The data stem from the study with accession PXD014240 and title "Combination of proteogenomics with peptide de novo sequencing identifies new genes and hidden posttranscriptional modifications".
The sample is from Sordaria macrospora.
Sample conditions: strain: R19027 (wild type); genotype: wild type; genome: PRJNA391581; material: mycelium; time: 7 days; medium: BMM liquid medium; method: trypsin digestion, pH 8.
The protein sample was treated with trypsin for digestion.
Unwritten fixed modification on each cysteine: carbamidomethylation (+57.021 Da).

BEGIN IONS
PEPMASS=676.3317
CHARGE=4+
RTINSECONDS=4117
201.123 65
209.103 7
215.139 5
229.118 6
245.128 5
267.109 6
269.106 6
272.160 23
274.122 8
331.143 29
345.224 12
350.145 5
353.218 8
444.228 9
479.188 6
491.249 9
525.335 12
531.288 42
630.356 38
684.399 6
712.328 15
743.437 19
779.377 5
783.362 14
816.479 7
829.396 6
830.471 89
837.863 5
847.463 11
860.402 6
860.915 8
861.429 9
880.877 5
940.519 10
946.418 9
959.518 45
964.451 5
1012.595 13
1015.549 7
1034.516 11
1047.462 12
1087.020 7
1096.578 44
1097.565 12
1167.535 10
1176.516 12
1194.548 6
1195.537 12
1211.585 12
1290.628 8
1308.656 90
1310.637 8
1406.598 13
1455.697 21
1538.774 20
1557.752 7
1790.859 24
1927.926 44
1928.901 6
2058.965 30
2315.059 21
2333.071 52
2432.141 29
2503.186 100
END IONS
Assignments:
345.224 → y3
531.288 → y5
630.356 → y6
743.437 → y7
830.471 → y8
959.518 → y9
1096.578 → y10
1211.585 → y11
1308.656 → y12
1790.859 → y16
1927.926 → y17
2058.965 → y18
201.123 → b2
272.160 → b3
1290.628 → y12-H2O
1538.774 → y14-H2O
2315.059 → y20-NH3
353.218 → b4-H2O
209.103 → int HA
229.118 → int EV
245.128 → int FP
267.109 → int HE
269.106 → int MH
274.122 → int CL
331.143 → int AVC
350.145 → int PDH
444.228 → int IAVC
479.188 → int PDHE
Peptide call: SIAVCLMHAYTFPDHESLVGEVAR
Confidence: very high, 99%
Alternative assignments: none in contention
Modified residues: only the fixed ones
Elemental formula: C119H184N32O36S2
Calculated monoisotopic mass: 2701.2992 Da
Cleavages seen: 14 of 23
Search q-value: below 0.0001
Protein: 5-oxoprolinase (SMACR_03136, A0A8S8ZXX1)
Protein positions: 205-228
Organism: Sordaria macrospora
Observed mass: 2701.298 Da
Apparently also in the isolation window: RVLVTDYPAPVVIENLTK, charge 3, m/z 676.39; its peaks: b6 684.399, y7 816.479, b7 847.463, b9 1015.549